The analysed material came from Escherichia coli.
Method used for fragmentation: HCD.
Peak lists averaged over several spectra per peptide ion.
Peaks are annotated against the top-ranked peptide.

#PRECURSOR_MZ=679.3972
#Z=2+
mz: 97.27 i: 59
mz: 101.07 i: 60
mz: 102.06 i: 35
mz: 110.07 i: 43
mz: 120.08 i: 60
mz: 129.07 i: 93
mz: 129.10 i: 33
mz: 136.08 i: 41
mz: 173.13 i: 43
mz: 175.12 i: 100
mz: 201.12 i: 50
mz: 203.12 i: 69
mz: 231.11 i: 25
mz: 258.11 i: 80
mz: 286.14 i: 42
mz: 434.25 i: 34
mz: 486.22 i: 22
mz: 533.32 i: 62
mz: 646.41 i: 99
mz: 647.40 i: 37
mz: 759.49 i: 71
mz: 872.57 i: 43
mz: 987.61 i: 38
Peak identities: {"a2": 101.07, "E immonium": 102.06, "b2": 129.07, "y1": 175.12, "int. VM-CO": 203.12, "int. VM": 231.11, "b3": 258.11, "y3": 434.25, "b5": 486.22, "y4": 533.32, "y5": 646.41, "y5 M+1": 647.40, "y6": 759.49, "y7": 872.57}
Sequences that fit:
1. GAELDLLIVMKR 99%
Chemical formula: C60H108N16O17S
Theoretical neutral mass: 1356.7799 Da
Matched intensity: 67%
Cleavages seen: 8 of 11
Source protein: Glycine cleavage system transcriptional repressor (gcvR, P0A9I3)
Protein positions: 72-83
Taxon: Escherichia coli